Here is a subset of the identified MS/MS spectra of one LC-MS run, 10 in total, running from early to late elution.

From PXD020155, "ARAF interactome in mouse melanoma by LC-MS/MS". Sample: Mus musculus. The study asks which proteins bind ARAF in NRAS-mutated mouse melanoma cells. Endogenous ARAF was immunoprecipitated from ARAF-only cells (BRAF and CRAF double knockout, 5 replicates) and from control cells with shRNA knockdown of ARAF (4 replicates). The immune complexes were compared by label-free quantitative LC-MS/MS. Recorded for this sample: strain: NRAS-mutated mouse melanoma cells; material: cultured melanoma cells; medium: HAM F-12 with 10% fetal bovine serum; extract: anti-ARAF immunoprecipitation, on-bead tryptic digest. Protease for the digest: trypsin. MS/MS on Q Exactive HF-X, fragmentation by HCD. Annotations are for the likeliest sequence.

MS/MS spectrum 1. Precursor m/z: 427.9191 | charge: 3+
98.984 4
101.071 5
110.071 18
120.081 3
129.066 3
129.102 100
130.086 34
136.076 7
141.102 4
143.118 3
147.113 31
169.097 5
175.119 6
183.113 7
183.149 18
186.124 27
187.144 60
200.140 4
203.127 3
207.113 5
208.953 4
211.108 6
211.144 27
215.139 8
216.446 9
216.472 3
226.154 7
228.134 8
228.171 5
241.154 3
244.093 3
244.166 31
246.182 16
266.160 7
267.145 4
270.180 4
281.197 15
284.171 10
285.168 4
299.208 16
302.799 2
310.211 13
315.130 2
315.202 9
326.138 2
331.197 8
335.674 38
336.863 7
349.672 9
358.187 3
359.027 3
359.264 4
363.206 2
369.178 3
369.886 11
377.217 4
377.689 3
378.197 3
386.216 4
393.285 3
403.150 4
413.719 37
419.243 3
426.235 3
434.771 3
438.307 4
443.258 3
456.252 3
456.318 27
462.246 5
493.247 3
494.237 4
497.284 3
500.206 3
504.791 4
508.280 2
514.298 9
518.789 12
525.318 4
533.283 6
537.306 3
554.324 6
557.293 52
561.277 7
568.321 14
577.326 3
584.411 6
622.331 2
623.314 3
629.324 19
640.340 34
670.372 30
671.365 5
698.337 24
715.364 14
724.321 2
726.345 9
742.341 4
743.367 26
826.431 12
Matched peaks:
129.10,y1-H2O
413.72,b7²⁺
130.09,y1-NH3
147.11,y1
456.32,y4
698.34,b6
110.07,Imm-H
246.18,y2
568.32,b10²⁺
310.21,internal PLV
518.79,b9²⁺
826.43,b7
349.67,b6²⁺
561.28,b5
533.28,a5
584.41,y5
101.07,a2
462.25,b8²⁺
228.17,y2-H2O
438.31,y4-H2O
285.17,b3
359.26,y3
129.07,b2
434.77,y7²⁺
120.08,Imm-F
Leading candidate: AGREFHKPLVK
Reliability: very high
Elemental formula: C59H96N18O14
Likely also present: LNDAQAPK (2+), giving b2 228.13, y2 244.17, y3 315.20, y4 443.26, y5 514.30, y6 629.32, y7 743.37

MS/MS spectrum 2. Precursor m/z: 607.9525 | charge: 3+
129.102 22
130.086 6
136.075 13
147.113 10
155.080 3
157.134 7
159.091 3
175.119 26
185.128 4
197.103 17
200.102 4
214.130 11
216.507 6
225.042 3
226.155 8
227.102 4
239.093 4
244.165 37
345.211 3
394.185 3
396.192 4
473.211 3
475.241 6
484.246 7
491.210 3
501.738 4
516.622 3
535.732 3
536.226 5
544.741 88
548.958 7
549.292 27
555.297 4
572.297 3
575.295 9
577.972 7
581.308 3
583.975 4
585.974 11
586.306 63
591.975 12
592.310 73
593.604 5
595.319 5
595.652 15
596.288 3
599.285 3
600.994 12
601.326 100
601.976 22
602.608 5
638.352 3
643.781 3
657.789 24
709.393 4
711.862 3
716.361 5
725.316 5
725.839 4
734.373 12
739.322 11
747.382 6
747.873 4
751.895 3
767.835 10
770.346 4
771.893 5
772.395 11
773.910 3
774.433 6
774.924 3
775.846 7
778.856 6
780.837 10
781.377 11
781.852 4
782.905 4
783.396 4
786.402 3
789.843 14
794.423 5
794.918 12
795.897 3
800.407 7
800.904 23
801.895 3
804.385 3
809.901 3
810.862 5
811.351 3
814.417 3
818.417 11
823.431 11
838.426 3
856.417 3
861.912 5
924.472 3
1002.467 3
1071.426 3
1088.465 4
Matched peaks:
544.74,b8²⁺
244.17,y2
657.79,b10²⁺
129.10,y1-H2O
789.84,b12²⁺
136.08,Imm-Y
734.37,y6
739.32,b11²⁺
147.11,y1
780.84,b12-H2O²⁺
226.16,y2-H2O
130.09,y1-NH3
716.36,y6-H2O
536.23,b8-NH3²⁺
1088.47,b8
770.35,b6-NH3
535.73,b8-H2O²⁺
345.21,y3
394.19,b6²⁺
491.21,internal PEYT
159.09,Imm-W
Leading candidate: RSREEEWDPEYTPK
Reliability: high
Elemental formula: C79H116N22O28 | Taxon: Mus musculus

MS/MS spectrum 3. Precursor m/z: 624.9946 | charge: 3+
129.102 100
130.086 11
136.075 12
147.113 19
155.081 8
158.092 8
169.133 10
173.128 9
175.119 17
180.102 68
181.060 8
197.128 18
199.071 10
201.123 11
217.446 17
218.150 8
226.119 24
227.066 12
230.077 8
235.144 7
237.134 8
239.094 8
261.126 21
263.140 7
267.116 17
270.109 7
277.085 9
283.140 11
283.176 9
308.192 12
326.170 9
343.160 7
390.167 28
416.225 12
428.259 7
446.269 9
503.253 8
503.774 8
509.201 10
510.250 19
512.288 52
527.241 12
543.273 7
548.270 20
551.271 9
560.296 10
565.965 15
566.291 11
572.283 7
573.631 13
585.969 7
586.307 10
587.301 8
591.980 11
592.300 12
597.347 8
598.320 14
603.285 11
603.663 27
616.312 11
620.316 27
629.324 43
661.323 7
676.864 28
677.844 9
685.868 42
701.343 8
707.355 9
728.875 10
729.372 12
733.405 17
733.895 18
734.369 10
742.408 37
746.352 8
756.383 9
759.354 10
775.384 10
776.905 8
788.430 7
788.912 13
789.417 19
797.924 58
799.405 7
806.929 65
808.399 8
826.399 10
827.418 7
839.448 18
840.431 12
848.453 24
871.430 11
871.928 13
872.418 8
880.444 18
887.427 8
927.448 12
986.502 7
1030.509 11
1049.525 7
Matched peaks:
806.93,y13²⁺
797.92,y13-H2O²⁺
629.32,y10²⁺
685.87,y11²⁺
742.41,y12²⁺
676.86,y11-H2O²⁺
390.17,b3
620.32,y10-H2O²⁺
603.66,precursor-CH4SO³⁺
848.45,y14-CH4SO²⁺
261.13,b2
197.13,b2-CH4SO
733.90,y12-NH3²⁺
880.44,y14²⁺
733.41,y12-H2O²⁺
175.12,y1
598.32,b5-H2O
871.93,y14-NH3²⁺
308.19,y4²⁺
592.30,y9-NH3²⁺
871.43,y14-H2O²⁺
326.17,b3-CH4SO
503.25,b4
776.91,b13-H2O²⁺
587.30,y14³⁺
158.09,y1-NH3
343.16,internal NEV
Leading candidate: IM[+15.9949]ELLGQNEVDRRQR
Reliability: very high
Elemental formula: C76H133N27O26S | Taxon: Mus musculus

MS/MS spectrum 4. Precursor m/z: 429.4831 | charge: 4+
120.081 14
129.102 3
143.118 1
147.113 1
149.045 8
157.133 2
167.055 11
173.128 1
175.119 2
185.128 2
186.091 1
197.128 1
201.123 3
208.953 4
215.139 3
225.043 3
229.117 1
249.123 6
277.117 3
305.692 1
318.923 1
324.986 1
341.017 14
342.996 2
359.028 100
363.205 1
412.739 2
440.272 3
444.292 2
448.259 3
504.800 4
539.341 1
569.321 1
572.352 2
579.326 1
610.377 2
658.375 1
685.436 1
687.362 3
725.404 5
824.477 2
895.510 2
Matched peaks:
120.08,Imm-F
129.10,y1-H2O
687.36,y11²⁺
201.12,a2
229.12,b2
658.38,y5
579.33,y9²⁺
147.11,y1
Leading candidate: VELSEEELKAHFRK
Reliability: high
Elemental formula: C76H123N21O24 | Taxon: Mus musculus
Likely also present: FELAVDAVHRK (3+), giving b2 277.12, y3 440.27, y4 539.34, y5 610.38, y6 725.40, y7 824.48, y8 895.51

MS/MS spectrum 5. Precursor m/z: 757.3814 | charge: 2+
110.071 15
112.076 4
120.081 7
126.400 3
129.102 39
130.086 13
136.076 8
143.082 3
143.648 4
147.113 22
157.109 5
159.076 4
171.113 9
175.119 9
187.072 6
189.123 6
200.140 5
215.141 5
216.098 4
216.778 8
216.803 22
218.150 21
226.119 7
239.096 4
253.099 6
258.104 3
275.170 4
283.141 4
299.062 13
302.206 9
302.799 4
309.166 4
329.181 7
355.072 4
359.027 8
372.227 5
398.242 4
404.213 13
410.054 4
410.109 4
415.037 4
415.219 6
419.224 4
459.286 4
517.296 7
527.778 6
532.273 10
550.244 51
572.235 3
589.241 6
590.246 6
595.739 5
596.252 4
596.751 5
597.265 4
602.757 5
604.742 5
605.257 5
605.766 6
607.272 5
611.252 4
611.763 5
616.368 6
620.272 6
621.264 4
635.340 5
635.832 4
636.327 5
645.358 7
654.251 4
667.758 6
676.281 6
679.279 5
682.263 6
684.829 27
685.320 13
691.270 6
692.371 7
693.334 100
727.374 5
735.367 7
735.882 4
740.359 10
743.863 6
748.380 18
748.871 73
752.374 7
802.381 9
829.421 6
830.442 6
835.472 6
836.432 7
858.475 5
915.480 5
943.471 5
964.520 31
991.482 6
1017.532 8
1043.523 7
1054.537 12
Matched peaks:
748.87,precursor-NH3²⁺
550.24,b4
129.10,y1-H2O
964.52,y8
147.11,y1
748.38,precursor-H2O²⁺
130.09,y1-NH3
120.08,Imm-F
835.47,y7
679.28,b5
419.22,y4
Leading candidate: RMFDERIFTGNK
Reliability: high
Elemental formula: C66H104N20O19S

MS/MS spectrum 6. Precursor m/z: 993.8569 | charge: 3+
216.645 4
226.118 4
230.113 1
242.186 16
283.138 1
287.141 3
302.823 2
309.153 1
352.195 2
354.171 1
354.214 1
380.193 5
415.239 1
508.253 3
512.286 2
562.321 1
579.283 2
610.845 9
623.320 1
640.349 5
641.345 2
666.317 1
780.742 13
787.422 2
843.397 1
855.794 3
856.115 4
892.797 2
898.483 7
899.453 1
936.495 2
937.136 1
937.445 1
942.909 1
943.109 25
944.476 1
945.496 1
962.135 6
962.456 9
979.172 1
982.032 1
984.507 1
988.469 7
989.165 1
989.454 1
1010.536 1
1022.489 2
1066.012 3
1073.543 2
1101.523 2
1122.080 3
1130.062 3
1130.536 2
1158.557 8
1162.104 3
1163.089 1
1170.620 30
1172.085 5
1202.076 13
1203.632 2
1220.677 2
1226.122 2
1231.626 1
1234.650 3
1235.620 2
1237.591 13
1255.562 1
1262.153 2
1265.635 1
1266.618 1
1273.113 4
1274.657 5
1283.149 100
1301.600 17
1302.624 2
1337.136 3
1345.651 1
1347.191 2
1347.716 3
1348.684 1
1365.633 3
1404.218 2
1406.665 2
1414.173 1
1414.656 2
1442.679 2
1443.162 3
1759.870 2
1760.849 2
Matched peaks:
1283.15,y23²⁺
1170.62,y21²⁺
242.19,internal LK
610.85,y11²⁺
1274.66,y23-NH3²⁺
640.35,b5
226.12,internal PQ
1162.10,y21-NH3²⁺
1122.08,y20²⁺
287.14,b2
1234.65,y22²⁺
1347.19,y24²⁺
787.42,y14²⁺
512.29,b4
1226.12,y22-NH3²⁺
1203.63,y11-NH3
1073.54,y19²⁺
1759.87,b15
936.50,y17-H2O²⁺
1220.68,y11
1231.63,b22-NH3²⁺
415.24,b3
562.32,y10²⁺
354.21,internal KPQ
623.32,b5-NH3
945.50,y17²⁺
230.11,internal QT
Leading candidate: [+42.0106]-MLKPQPPQQTSQPQQPPPTQQAVARR
Reliability: high
Elemental formula: C128H211N41O39S | Taxon: Mus musculus

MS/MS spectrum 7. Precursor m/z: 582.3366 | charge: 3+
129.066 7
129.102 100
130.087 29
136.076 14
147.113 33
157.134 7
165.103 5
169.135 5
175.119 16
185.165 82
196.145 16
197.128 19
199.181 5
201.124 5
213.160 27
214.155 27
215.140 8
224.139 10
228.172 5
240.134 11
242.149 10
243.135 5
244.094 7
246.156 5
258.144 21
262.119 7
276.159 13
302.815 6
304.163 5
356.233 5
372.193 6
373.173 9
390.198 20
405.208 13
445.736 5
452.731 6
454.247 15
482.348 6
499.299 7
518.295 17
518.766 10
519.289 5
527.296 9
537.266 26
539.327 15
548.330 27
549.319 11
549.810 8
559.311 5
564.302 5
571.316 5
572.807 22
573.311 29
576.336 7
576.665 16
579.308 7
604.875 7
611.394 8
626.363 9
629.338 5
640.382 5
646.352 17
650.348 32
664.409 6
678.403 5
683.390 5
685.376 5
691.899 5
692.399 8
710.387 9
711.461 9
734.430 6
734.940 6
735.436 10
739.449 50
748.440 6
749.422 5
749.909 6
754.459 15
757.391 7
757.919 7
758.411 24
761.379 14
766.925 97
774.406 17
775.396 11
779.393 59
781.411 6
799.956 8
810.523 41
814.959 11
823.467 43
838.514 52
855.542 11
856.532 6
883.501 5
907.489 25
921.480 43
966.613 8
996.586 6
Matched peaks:
129.10,y1-H2O
766.93,y12²⁺
185.17,a2
779.39,y6
838.51,b7
739.45,b6
823.47,y13²⁺
810.52,a7
147.11,y1
650.35,y5
130.09,y1-NH3
548.33,b9²⁺
213.16,b2
537.27,y4
907.49,y7
758.41,y12-NH3²⁺
258.14,y2-H2O
390.20,y3
576.67,precursor-NH3³⁺
454.25,y7²⁺
539.33,b9-H2O²⁺
761.38,y6-H2O
276.16,y2
814.96,y13-NH3²⁺
735.44,b12²⁺
527.30,internal LREQ
373.17,y3-NH3
710.39,y11²⁺
611.39,b5
215.14,internal EL-CO
966.61,b8
799.96,b13²⁺
604.88,b10²⁺
757.92,y12-H2O²⁺
244.09,internal NE
262.12,internal FN
576.34,precursor-H2O³⁺
482.35,b4
372.19,y3-H2O
678.40,b11²⁺
228.17,internal VK
445.74,y7-NH3²⁺
243.14,internal EL
Leading candidate: VILREQVKELFNEK
Reliability: very high
Elemental formula: C79H133N21O23 | Taxon: Mus musculus
Likely also present: QIFQQLTER (2+), giving y1 175.12, b2 242.15, y2 304.16, y3 405.21, y4 518.30, y5 646.35, y6 774.41, y7 921.48

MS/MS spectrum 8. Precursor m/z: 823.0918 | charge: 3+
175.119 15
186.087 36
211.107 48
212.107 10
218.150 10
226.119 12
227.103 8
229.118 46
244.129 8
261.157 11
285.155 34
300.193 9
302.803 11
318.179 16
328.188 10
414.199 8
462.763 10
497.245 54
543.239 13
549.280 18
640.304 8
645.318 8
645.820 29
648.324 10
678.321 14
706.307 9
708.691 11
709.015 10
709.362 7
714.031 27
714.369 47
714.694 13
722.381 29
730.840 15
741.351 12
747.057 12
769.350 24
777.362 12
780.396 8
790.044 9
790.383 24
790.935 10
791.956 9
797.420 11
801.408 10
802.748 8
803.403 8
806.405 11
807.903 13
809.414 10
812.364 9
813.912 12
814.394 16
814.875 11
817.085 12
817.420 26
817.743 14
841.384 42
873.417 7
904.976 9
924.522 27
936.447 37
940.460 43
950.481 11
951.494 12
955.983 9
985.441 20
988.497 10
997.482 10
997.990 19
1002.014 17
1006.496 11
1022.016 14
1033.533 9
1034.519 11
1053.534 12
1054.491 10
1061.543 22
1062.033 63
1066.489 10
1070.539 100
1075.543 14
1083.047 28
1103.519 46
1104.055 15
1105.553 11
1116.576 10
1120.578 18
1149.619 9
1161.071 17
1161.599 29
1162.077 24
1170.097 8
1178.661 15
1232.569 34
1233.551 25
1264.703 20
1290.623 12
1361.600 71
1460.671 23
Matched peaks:
1070.54,y19²⁺
1062.03,y19-NH3²⁺
211.11,b2-H2O
714.37,y19³⁺ M+1
229.12,b2
714.03,y19³⁺
817.42,precursor-NH3³⁺
1061.54,y19-H2O²⁺
1161.07,b21²⁺
1002.01,b18²⁺
318.18,y3
1104.06,b20²⁺
1075.54,b19²⁺
1022.02,y18²⁺
747.06,y20³⁺
817.09,precursor-H2O³⁺
261.16,y2
806.41,y7
328.19,b3
1116.58,y10
300.19,a3
244.13,y2-NH3
Leading candidate: [+42.0106]-SVVPPNRSQTGWPRGVNQFGNK
Reliability: high
Elemental formula: C108H167N35O32 | Taxon: Mus musculus

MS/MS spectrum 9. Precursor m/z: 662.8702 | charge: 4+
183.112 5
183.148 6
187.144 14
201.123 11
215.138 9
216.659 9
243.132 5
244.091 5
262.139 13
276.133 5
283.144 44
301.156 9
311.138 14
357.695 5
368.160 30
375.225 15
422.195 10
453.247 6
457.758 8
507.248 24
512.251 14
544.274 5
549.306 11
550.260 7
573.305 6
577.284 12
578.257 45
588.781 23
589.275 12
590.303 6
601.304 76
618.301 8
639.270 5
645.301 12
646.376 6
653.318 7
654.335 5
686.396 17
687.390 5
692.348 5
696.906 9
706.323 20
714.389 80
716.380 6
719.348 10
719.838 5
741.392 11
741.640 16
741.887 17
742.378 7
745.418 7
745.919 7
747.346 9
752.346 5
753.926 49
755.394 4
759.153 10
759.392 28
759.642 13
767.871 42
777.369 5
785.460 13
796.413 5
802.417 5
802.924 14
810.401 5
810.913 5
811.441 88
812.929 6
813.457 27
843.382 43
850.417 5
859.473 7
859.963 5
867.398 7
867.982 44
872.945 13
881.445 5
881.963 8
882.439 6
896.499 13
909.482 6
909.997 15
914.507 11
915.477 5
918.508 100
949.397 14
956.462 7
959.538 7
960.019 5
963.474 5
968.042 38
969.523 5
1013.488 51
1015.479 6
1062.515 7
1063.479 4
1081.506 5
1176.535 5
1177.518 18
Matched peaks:
918.51,y15²⁺
811.44,y13²⁺
714.39,b7
601.30,b6
753.93,y12²⁺
867.98,y14²⁺
968.04,y16²⁺
813.46,b8
686.40,a7
910.00,y15-NH3²⁺
802.92,y13-NH3²⁺
187.14,internal TL-CO
896.50,b9-H2O
785.46,a8
914.51,b9
201.12,internal VT
301.16,b6²⁺
215.14,internal TL
696.91,y11²⁺
457.76,b9²⁺
745.92,y12-NH3²⁺ M+1
745.42,y12-NH3²⁺
859.47,y14-NH3²⁺
646.38,y10²⁺
573.31,a6
243.13,internal EL
357.70,b7²⁺
183.11,internal VT-H2O
Leading candidate: RTATNGLVTLDNTNLQIHRELLR
Reliability: high
Elemental formula: C112H194N38O36 | Taxon: Mus musculus

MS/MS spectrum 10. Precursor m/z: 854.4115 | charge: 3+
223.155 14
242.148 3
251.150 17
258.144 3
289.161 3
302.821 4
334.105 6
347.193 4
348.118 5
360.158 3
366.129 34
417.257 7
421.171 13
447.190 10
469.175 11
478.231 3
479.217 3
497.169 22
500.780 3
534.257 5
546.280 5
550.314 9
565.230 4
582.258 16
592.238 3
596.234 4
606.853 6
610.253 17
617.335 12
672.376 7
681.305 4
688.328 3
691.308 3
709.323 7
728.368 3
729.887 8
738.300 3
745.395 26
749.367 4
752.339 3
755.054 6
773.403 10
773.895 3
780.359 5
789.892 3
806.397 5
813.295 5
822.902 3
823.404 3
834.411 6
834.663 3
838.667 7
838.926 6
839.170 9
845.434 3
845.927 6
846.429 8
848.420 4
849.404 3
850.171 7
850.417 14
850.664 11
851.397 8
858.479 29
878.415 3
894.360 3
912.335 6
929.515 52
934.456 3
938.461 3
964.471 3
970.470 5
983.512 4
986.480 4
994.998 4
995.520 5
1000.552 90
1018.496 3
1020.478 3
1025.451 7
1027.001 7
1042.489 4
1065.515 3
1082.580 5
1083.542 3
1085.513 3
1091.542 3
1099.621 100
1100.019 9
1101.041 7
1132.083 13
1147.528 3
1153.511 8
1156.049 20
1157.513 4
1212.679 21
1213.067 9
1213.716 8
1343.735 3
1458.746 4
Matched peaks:
1156.05,y20²⁺
251.15,b2
223.16,a2
806.40,y7
848.42,precursor-H2O³⁺
347.19,y3
1042.49,b18²⁺
878.42,b15²⁺
478.23,y4
1147.53,y20-NH3²⁺
1020.48,y17²⁺
258.14,y2-H2O
1065.52,y9
934.46,y8
Leading candidate: HLAAENRLTEMETMQSQLMAEK
Reliability: high
Elemental formula: C105H177N31O37S3 | Taxon: Mus musculus
Likely also present: YSDMIVAAIQAEKNR (2+), giving y2 289.16, b3 366.13, y3 417.26, b4 497.17, b5 610.25, y5 617.34, b6 709.32, y6 745.40, b7 780.36, b8 851.40, y7 858.48, y8 929.52, y9 1000.55, y10 1099.62, y12 1343.74